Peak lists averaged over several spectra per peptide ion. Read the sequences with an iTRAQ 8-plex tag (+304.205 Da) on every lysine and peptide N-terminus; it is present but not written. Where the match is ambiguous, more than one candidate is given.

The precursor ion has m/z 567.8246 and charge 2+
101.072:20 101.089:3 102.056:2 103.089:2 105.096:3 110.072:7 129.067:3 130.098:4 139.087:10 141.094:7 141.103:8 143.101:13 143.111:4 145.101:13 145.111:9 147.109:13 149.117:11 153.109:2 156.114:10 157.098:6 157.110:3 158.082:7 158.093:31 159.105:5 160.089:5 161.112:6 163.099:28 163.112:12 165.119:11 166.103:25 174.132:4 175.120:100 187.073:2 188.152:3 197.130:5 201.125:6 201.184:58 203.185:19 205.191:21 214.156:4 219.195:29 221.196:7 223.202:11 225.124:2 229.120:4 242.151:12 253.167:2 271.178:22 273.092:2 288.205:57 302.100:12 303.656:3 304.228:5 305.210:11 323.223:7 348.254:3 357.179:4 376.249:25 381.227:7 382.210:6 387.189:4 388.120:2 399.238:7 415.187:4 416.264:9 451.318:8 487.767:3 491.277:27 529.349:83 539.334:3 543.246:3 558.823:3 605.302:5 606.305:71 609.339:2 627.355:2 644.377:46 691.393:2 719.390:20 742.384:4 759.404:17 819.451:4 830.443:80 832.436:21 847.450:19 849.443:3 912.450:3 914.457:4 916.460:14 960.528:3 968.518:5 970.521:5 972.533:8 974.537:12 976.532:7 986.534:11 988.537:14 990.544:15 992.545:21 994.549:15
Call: ADDIQIR - 99%
Modifications: only the fixed ones
Chemical formula: C41[13C]7H83N14[15N]O16
Source protein: Pantothenate synthetase (panC, P31663)
Stretches of unproven order: none
Marked peaks: [(175.12, "y1"), (288.21, "y2"), (416.26, "y3"), (529.35, "y4"), (644.38, "y5"), (759.40, "y6"), (376.25, "b1"), (491.28, "b2"), (606.31, "b3"), (719.39, "b4"), (847.45, "b5"), (960.53, "b6"), (157.11, "y1-H2O"), (158.09, "y1-NH3"), (271.18, "y2-NH3"), (399.24, "y3-NH3"), (627.36, "y5-NH3"), (742.38, "y6-NH3"), (348.25, "a1"), (691.39, "a4"), (819.45, "a5"), (558.82, "precursor-H2O(2+)"), (201.13, "int(DI-CO)"), (214.16, "int(IQ-CO)"), (229.12, "int(DI)"), (242.15, "int(IQ)"), (357.18, "int(DIQ)"), (101.07, "immonium Q"), (305.21, "whole tag")]

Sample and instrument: The biological source of the sample is Escherichia coli. These are HCD spectra.